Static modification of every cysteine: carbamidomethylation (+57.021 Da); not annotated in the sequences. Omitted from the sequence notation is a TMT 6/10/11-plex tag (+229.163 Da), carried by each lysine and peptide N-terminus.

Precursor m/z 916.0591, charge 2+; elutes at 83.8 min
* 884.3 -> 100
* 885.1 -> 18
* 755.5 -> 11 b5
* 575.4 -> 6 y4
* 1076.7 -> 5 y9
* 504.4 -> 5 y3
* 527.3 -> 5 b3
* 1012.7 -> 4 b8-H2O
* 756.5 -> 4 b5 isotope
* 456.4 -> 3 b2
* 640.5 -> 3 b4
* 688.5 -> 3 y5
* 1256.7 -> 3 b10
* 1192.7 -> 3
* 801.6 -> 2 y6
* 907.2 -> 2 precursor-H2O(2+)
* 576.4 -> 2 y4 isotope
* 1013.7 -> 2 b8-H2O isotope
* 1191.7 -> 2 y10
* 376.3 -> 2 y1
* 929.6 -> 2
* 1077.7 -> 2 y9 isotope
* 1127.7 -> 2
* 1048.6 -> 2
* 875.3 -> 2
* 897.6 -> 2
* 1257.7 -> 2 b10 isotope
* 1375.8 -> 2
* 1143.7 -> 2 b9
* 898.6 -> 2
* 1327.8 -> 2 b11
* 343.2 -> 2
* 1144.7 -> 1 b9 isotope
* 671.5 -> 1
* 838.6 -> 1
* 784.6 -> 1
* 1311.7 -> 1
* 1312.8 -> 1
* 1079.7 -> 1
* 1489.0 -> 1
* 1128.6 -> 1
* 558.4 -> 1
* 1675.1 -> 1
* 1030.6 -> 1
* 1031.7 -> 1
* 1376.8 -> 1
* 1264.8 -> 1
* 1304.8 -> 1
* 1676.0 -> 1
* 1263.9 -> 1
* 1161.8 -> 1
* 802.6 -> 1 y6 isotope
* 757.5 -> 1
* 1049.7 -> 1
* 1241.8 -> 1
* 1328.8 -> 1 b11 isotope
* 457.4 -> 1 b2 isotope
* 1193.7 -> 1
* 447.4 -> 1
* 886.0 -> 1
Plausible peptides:
  LIALDM[+15.9949]GALIAGAK, probability 0.99
Elemental formula: C77[13C]8H149N17[15N]2O22S
Calculated mass: 1830.1054 Da
Precursor mass error: -1.0 ppm
Explained intensity: 32%
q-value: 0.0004

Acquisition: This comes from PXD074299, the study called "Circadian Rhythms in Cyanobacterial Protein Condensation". Source organism: Synechococcus elongatus PCC 7942 = FACHB-805. Recorded for this sample: strain: PCC 7942; time: dusk; extract: soluble supernatant fraction. Digested with trypsin. Fragmentation: CID; instrument: Orbitrap Fusion Lumos. The fragment scans are low resolution (about ±0.5 m/z).